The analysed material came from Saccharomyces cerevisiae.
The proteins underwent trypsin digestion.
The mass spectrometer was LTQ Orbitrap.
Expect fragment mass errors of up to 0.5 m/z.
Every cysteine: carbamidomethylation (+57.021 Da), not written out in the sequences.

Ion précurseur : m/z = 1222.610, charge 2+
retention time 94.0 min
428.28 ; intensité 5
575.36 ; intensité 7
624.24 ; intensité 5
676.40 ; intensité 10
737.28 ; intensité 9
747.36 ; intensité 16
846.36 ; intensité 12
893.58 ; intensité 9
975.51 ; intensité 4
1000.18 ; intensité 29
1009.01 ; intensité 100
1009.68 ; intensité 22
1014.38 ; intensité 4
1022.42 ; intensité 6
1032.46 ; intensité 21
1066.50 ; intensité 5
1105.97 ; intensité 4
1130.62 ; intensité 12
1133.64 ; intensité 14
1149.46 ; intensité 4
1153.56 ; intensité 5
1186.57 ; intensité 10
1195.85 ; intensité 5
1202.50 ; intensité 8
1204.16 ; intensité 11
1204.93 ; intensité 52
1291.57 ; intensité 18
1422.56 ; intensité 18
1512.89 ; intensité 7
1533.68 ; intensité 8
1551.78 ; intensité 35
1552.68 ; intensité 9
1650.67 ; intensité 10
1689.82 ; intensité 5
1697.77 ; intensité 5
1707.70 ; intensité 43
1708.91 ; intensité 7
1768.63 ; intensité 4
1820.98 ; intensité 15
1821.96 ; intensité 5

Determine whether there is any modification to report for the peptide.
Modifications to report: none.

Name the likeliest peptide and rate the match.
LAGADPVLGVEMASTGEVATFGHSK (near certain)

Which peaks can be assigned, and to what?
575.36,y(5)+
676.40,y(6)+
747.36,y(7)+
846.36,y(8)+
975.51,y(9)+
1032.46,y(10)+
1133.64,y(11)+
1291.57,y(13)+
1422.56,y(14)+
1551.78,y(15)+
1650.67,y(16)+
1707.70,y(17)+
1820.98,y(18)+
1009.01,y(20)++
1066.50,y(21)++
1130.62,y(23)++
624.24,b(7)+
737.28,b(8)+
893.58,b(10)+
1022.42,b(11)+
1153.56,b(12)+
1697.77,b(18)+
1768.63,b(19)+
1105.97,b(23)++
1149.46,b(24)++
1014.38,y(10)-H2O+
1202.50,y(12)-H2O+
1533.68,y(15)-H2O+
1689.82,y(17)-H2O+
1000.18,y(20)-H2O++
1552.68,y(15)+ iso1
1821.96,y(18)+ iso1